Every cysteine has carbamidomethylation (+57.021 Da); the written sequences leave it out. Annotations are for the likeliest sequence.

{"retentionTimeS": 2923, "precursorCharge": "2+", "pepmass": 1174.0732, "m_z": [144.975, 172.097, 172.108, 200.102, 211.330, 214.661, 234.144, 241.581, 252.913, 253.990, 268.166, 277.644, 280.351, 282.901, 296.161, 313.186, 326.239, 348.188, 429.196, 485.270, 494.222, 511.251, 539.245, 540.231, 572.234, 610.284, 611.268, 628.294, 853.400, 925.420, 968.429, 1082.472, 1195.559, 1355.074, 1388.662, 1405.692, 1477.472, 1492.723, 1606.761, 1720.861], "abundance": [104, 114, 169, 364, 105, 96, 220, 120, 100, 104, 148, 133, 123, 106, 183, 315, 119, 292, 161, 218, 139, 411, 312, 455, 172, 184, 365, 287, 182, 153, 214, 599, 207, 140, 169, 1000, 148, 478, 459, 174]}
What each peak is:
- y2 +SK, 234.144
- y3 +N, 348.188
- y4 +Y, 511.251
- y7 +NDI, 853.400
- y8 +D, 968.429
- y9 +N, 1082.472
- y10 +L, 1195.559
- y12 +PL, 1405.692
- y13 +S, 1492.723
- y14 +N, 1606.761
- b2 +QA, 200.102
- b3 +I, 313.186
- b6 +EDA, 628.294
- y4-NH3, 494.222
- y12-NH3, 1388.662
- b3-NH3, 296.161
- b5-H2O, 539.245
- b5-NH3, 540.231
- b6-H2O, 610.284
- b6-NH3, 611.268
- b9-NH3, 925.420
- a2, 172.108
- int. AIED, 429.196
Putative peptide: QAIEDALNSPLLNDNDIYNSK [99%]
Molecular formula: C100H159N27O38
Calculated monoisotopic mass: 2346.1339 Da
Intensity explained: 77%
Bonds covered: 13 of 20
Protein match: Cell division protein FtsZ (ftsZ, A0A1P8JI24)
Organism: Prevotella intermedia
Precursor neutral mass: 2346.132 Da

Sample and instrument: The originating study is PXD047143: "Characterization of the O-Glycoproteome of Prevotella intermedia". Sample origin: Prevotella intermedia ATCC 25611 = DSM 20706. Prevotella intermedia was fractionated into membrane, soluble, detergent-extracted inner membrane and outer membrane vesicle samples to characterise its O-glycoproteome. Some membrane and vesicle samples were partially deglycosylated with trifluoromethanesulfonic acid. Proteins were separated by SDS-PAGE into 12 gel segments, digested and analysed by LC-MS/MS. Protein digestion was performed with trypsin. Note that the instrument was Orbitrap Fusion Lumos.